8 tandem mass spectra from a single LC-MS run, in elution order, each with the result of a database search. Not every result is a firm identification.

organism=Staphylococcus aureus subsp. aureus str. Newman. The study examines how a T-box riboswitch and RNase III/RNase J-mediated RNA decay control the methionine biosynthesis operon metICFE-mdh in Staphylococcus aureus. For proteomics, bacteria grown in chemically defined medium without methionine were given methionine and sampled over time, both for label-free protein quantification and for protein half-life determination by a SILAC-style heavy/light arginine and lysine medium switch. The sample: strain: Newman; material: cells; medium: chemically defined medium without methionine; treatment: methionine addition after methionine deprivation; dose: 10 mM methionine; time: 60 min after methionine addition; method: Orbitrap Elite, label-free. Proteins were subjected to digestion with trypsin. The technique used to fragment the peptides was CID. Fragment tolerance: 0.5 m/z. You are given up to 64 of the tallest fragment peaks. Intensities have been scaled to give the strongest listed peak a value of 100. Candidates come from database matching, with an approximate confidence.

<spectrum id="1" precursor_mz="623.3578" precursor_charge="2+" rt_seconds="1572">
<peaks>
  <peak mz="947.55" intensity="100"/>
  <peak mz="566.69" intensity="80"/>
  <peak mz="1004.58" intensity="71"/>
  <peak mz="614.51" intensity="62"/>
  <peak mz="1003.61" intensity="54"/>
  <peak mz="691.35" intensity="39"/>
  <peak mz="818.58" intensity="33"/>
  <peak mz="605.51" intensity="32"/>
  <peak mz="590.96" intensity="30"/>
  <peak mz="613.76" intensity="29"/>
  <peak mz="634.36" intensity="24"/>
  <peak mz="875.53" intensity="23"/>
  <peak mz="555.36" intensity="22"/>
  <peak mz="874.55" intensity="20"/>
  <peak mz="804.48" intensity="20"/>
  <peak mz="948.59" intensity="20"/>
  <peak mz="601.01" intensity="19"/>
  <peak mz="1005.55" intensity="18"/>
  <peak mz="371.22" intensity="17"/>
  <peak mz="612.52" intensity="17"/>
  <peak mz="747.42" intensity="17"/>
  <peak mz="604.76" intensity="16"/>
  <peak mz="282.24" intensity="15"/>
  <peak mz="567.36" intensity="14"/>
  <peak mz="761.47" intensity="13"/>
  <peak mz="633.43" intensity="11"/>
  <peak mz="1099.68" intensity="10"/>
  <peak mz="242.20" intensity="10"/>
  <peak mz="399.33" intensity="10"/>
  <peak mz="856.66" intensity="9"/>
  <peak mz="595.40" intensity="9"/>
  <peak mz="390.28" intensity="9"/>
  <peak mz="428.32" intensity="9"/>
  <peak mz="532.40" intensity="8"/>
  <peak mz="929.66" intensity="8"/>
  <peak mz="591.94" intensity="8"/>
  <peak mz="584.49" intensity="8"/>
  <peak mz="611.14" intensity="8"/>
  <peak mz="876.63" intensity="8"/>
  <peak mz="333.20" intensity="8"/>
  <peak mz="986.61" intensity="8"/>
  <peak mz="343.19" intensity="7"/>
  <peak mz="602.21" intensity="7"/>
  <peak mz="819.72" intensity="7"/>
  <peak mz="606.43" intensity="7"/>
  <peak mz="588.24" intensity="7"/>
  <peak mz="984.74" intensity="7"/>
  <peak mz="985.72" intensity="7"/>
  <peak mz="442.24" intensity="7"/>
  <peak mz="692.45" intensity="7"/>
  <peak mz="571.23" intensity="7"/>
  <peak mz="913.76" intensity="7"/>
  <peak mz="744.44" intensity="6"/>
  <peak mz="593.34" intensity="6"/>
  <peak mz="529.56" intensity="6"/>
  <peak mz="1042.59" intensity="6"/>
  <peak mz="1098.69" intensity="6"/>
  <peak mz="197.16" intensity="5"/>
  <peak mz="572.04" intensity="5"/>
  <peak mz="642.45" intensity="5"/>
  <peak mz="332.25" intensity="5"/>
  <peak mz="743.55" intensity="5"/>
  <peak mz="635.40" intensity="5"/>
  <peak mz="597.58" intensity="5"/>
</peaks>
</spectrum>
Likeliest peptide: IKEAISTIGE[Carbamidomethyl]K [low]; alternatively IKEAISTIGEK[Carbamidomethyl] [very low]
Too few site-determining ions to place the modification firmly.
Annotation under the best match:
242.20 b2
333.20 y2
343.19 a3
371.22 b3
390.28 y3
442.24 b4
555.36 b5
566.69 y10++
614.51 prec-H2O++
642.45 b6
691.35 y6
692.45 y6 isotope
743.55 b7
804.48 y7
856.66 b8
875.53 y8
876.63 y8 isotope
986.61 y9-H2O
1004.58 y9
1005.55 y9 isotope
1099.68 b10

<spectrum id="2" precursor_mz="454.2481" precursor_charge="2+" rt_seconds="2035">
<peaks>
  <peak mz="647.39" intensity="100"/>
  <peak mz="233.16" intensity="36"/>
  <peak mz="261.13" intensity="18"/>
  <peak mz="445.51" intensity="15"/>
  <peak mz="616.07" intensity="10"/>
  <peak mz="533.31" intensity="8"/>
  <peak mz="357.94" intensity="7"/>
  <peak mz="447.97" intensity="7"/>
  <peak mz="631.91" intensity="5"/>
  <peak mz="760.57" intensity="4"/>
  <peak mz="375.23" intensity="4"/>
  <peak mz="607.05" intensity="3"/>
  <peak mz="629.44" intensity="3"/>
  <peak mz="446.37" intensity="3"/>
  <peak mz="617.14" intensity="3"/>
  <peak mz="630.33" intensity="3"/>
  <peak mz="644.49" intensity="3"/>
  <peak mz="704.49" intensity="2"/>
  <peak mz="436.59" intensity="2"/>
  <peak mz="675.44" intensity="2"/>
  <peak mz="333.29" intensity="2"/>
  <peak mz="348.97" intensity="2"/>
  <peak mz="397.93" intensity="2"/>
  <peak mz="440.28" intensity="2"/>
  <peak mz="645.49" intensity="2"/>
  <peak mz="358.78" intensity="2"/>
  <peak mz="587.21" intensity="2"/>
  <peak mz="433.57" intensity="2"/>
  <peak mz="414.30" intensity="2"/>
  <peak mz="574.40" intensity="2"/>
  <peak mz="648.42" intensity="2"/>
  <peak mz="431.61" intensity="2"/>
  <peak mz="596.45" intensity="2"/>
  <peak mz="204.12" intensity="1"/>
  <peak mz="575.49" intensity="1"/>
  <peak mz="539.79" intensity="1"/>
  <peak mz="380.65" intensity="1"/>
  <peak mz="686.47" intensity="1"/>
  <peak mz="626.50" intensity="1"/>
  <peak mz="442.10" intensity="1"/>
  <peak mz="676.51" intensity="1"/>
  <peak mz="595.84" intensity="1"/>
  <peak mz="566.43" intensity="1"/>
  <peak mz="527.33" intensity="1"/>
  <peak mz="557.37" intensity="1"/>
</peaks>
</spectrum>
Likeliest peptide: no confident match

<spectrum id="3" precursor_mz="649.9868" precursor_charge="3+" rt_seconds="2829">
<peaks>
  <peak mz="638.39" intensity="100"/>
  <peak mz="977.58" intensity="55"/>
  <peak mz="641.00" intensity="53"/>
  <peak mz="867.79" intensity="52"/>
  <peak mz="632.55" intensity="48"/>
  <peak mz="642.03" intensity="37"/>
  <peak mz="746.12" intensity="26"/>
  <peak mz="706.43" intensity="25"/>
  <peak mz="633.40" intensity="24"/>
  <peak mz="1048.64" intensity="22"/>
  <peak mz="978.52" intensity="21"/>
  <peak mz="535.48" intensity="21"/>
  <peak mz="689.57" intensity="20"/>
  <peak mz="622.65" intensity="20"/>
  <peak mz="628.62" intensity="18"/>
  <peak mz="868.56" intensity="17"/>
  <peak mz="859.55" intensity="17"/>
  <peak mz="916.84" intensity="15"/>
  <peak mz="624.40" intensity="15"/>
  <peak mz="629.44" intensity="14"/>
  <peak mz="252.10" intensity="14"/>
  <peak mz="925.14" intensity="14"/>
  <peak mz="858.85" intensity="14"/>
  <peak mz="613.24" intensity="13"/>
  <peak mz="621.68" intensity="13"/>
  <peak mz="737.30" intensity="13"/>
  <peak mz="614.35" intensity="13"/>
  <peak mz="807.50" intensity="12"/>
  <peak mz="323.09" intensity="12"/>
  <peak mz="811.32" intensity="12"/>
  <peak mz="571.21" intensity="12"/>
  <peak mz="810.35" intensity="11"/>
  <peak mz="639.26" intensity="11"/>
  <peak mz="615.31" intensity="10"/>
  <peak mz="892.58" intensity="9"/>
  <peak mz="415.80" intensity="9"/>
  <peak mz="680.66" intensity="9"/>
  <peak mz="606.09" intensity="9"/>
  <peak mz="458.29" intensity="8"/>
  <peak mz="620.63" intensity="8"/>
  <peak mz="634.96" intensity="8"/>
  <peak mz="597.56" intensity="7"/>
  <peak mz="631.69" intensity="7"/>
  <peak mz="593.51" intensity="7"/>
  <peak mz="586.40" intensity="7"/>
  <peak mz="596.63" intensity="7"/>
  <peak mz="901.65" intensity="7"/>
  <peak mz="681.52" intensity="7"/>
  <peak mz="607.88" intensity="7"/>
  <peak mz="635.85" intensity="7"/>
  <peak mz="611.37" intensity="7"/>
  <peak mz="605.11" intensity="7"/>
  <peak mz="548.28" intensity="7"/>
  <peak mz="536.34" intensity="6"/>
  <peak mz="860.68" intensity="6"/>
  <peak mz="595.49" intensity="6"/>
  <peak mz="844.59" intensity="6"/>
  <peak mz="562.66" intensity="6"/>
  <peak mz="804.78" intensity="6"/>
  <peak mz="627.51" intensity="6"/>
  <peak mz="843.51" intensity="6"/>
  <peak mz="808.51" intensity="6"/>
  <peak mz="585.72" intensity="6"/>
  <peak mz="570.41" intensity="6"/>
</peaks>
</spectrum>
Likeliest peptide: VNN[Deamidated]EIRQDGNTGEM[Oxidation]ILK [low]; alternatively VN[Deamidated]NEIRQDGNTGEM[Oxidation]ILK [very low]; alternatively VNNEIRQ[Deamidated]DGNTGEM[Oxidation]ILK [very low]
Too few site-determining ions to place the modification firmly.
Annotation under the best match:
458.29 b4
571.21 b5 or b10++
621.68 b11++
689.57 y12++
706.43 y6
746.12 y13++
807.50 y7
808.51 y7 isotope
810.35 y14++
867.79 y15++
892.58 b16-H2O++
901.65 b16++
925.14 y16++

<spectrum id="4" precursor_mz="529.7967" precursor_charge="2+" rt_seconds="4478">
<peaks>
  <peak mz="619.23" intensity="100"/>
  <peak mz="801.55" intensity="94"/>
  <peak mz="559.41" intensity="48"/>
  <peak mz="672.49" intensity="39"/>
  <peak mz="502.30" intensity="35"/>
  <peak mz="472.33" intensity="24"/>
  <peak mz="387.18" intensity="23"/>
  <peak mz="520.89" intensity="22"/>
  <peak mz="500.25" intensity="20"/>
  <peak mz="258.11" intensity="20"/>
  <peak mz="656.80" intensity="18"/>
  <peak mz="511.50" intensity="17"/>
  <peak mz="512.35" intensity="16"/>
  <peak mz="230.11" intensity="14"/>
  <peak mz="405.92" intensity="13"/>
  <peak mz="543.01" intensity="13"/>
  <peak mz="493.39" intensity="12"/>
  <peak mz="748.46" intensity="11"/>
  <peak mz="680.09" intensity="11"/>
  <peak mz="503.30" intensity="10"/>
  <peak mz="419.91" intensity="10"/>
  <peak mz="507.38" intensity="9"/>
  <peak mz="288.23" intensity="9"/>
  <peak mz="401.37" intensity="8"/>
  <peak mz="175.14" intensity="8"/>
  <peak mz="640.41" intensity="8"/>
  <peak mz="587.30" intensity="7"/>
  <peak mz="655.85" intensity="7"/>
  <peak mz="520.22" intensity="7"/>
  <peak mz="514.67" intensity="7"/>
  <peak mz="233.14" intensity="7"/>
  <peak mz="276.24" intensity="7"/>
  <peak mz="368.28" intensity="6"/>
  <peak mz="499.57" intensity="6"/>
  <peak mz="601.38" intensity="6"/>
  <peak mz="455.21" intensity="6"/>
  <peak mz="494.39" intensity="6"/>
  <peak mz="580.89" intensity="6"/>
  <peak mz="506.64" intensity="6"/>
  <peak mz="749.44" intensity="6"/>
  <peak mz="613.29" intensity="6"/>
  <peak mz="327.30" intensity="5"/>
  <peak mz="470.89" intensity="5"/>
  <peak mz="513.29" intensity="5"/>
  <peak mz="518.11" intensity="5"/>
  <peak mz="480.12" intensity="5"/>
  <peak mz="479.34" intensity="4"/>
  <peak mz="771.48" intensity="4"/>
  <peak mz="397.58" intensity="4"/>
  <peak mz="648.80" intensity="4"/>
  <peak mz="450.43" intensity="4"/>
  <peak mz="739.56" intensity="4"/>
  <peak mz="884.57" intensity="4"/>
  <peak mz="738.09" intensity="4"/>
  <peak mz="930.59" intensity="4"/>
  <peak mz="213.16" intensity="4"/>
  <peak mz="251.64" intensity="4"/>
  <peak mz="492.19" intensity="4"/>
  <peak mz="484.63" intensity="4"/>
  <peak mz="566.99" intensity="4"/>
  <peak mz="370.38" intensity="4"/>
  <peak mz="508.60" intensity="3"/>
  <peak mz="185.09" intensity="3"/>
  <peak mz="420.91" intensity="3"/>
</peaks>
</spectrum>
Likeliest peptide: [Carbamidomethyl]-AEEISALLR [low]; alternatively AE[Carbamidomethyl]EISALLR [very low]
Too few site-determining ions to place the modification firmly.
Annotation under the best match:
175.14 y1
230.11 a2
258.11 b2
288.23 y2
387.18 b3
401.37 y3 or y7++
472.33 y4
500.25 b4
520.89 prec-H2O++
559.41 y5
587.30 b5
640.41 b6-H2O
672.49 y6
771.48 b7
801.55 y7
884.57 b8
930.59 y8

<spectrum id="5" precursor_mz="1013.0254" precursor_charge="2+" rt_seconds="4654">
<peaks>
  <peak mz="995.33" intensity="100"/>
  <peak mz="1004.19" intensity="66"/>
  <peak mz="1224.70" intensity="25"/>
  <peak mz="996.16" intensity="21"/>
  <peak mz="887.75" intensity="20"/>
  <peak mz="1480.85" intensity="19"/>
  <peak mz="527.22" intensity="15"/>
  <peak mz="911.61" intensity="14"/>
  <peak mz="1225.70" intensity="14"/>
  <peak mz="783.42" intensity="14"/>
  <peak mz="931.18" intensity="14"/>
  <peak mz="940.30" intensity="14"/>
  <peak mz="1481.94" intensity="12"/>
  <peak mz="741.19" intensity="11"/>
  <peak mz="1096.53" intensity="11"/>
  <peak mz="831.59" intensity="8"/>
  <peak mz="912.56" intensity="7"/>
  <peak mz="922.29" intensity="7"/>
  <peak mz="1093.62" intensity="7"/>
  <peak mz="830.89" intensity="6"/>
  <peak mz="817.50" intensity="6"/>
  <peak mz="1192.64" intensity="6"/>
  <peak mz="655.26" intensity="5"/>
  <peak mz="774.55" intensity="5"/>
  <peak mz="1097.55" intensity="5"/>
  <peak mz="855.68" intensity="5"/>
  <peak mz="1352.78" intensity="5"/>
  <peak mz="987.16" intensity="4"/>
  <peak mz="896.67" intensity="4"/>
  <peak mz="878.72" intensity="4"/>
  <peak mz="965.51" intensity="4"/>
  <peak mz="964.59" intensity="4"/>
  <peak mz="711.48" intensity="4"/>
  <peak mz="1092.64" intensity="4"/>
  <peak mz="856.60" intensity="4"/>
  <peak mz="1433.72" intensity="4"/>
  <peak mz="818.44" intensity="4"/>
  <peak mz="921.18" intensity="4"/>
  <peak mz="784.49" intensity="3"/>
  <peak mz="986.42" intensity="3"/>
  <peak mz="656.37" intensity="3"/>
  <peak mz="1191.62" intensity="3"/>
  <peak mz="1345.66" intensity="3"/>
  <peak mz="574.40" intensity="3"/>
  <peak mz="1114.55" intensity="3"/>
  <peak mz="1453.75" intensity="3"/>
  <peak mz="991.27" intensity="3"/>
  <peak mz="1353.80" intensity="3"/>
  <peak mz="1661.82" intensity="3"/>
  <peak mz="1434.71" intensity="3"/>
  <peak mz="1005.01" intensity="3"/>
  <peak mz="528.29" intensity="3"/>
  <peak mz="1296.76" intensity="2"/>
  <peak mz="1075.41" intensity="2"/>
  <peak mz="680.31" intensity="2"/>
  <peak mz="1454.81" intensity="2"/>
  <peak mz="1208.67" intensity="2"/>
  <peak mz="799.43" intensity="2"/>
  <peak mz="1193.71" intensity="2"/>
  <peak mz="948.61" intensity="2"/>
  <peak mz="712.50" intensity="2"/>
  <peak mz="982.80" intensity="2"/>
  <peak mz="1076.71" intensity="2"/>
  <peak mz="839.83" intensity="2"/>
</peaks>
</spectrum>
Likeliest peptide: W[Oxidation]LNDGAKPTDTVHNILSK [moderate]
Annotation:
527.22 b4-H2O
574.40 y5
655.26 b6-H2O
711.48 y6
741.19 y14++
783.42 b7-H2O
855.68 y16++
911.61 y8
912.56 y8 isotope
931.18 b17-H2O++
940.30 b17++
1004.19 prec-H2O++
1096.53 b10-H2O
1114.55 b10
1224.70 y11
1225.70 y11 isotope
1296.76 b12-H2O
1352.78 y12
1353.80 y12 isotope
1433.72 b13-H2O
1480.85 y14
1481.94 y14 isotope
1661.82 b15-NH3

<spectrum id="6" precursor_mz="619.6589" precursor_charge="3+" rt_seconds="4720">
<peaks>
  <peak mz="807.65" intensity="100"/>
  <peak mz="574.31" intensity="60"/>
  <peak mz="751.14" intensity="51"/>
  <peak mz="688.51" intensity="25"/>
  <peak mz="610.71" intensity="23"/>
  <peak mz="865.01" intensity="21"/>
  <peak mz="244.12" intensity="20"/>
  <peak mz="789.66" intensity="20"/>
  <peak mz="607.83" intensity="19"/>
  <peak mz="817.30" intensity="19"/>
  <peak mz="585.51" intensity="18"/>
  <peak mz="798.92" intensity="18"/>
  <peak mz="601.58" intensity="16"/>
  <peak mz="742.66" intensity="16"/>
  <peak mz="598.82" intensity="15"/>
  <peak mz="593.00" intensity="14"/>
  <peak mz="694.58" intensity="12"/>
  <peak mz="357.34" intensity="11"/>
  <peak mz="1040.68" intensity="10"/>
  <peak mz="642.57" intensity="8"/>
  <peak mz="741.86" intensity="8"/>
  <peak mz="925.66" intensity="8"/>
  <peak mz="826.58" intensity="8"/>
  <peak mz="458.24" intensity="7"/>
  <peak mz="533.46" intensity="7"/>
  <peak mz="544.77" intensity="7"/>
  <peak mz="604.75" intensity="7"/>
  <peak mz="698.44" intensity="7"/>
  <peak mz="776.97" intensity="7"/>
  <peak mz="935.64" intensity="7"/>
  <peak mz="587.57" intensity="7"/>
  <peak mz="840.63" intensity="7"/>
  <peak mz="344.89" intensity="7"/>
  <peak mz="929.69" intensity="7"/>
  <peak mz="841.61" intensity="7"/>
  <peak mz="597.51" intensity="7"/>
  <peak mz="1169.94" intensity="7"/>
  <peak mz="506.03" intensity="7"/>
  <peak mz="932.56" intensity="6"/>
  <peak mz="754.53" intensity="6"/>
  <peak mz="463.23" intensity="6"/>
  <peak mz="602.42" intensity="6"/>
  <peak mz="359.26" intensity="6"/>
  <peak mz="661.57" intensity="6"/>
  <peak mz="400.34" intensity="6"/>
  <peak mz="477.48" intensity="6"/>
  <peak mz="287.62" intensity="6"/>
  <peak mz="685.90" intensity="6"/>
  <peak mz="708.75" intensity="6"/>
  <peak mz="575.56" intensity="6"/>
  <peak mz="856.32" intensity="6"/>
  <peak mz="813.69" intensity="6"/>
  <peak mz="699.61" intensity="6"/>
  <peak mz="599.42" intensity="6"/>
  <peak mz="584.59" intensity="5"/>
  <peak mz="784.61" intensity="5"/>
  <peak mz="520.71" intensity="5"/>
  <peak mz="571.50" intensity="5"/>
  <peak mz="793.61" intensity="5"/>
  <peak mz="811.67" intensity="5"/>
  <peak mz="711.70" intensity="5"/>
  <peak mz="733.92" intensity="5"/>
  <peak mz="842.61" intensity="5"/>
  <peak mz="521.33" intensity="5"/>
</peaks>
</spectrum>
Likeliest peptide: [Carbamidomethyl]-ADILKLDVDENPSTAAK [moderate]
Annotation:
244.12 b2
357.34 b3
477.48 y5
574.31 y6
585.51 b10++
642.57 b11++
688.51 y7
694.58 y13++ or b6-NH3
711.70 b6
751.14 y14++
807.65 y15++
817.30 y8
826.58 b7
865.01 y16++
925.66 b8
932.56 y9
1040.68 b9

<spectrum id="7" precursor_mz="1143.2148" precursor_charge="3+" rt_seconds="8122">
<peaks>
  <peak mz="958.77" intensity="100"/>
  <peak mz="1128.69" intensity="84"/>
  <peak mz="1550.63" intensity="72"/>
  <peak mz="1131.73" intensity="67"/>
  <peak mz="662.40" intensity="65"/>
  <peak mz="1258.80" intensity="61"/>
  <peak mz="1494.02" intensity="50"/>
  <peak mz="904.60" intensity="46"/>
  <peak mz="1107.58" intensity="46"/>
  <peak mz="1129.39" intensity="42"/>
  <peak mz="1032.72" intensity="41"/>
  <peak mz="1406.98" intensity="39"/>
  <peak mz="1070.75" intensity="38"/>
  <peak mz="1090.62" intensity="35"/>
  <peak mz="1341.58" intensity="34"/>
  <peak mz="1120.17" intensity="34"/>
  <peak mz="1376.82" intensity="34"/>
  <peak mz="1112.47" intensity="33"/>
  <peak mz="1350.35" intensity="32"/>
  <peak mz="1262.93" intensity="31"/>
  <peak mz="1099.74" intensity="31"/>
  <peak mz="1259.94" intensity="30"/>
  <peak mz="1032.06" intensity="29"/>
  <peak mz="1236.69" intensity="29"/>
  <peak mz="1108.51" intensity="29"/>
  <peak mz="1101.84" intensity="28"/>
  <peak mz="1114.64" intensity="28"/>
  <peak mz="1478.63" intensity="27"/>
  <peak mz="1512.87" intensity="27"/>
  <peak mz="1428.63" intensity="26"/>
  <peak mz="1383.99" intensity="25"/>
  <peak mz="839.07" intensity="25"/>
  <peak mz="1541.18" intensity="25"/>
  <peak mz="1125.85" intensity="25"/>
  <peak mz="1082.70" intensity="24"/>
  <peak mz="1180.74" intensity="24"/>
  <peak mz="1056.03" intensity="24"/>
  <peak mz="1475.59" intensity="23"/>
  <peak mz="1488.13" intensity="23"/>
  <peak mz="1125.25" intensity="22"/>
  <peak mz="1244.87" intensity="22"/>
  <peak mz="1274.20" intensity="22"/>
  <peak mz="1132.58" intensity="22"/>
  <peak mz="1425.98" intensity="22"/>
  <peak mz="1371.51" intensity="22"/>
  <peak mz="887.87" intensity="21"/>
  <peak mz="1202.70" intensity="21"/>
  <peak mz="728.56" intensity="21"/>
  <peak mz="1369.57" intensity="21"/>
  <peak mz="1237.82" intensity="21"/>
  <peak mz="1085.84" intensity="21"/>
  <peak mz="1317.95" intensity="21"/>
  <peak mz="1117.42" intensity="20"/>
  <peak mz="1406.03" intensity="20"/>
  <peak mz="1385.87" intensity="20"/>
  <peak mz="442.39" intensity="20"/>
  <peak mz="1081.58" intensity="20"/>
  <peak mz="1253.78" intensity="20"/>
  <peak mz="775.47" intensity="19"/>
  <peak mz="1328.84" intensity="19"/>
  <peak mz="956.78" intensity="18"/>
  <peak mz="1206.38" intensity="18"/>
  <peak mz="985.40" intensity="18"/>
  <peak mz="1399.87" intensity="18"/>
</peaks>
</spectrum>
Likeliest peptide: not identified

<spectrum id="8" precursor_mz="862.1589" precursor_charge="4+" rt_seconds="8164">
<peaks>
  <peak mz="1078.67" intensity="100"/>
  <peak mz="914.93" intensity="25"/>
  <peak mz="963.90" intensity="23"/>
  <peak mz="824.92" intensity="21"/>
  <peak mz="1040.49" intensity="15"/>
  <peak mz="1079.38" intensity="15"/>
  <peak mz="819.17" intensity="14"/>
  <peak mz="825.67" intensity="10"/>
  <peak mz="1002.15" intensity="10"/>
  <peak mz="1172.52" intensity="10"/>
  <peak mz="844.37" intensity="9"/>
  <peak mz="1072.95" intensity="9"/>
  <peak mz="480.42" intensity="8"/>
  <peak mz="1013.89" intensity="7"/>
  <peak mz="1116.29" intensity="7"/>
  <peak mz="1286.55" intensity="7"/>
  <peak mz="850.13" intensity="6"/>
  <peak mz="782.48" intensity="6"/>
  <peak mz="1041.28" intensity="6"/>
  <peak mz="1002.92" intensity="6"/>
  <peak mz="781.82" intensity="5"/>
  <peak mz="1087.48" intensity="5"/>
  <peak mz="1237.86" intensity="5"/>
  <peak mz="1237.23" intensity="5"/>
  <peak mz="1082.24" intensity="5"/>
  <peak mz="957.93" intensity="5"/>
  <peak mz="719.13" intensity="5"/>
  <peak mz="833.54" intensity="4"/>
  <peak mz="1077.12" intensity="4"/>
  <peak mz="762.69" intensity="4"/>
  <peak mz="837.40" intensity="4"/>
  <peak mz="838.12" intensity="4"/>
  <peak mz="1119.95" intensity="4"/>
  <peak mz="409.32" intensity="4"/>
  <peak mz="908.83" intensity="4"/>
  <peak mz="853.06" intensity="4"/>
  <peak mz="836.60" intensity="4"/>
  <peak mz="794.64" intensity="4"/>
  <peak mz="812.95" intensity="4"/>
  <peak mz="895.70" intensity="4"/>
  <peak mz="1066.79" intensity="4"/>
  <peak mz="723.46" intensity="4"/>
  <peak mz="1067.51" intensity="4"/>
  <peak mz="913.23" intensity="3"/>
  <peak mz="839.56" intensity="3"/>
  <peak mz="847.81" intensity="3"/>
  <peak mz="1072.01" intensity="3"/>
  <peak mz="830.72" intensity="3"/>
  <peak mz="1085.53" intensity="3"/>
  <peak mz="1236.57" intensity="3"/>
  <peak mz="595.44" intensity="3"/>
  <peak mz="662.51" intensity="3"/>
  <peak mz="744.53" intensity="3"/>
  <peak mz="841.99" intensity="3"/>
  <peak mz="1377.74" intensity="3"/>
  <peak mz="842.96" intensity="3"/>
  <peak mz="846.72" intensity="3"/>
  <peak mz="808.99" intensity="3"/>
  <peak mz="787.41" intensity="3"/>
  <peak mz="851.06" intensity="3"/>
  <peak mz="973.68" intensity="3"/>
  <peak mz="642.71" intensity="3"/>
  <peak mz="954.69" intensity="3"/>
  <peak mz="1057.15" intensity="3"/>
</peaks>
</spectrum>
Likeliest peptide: VLNDDFGLVEGLM[Oxidation]TTIHAYTGDQN[Deamidated]TQDAPHR [low]; alternatively VLNDDFGLVEGLM[Oxidation]TTIHAYTGDQ[Deamidated]NTQDAPHR [very low]; alternatively VLNDDFGLVEGLM[Oxidation]TTIHAYTGDQNTQ[Deamidated]DAPHR [very low]; alternatively VLNDDFGLVEGLM[Oxidation]TTIHAYTGDQNTQDAPHR isolated at M+1 [very low]
Annotation under the best match:
409.32 y3
595.44 y5
723.46 y6
819.17 y22-H2O+++
914.93 y25+++
963.90 y17++ or y26+++
973.68 b9
1002.15 y27+++
1040.49 y28+++
1067.51 y9
1078.67 y29+++ or y19-H2O++
1087.48 y19++
1172.52 y21++
1237.23 y22++
1286.55 y23++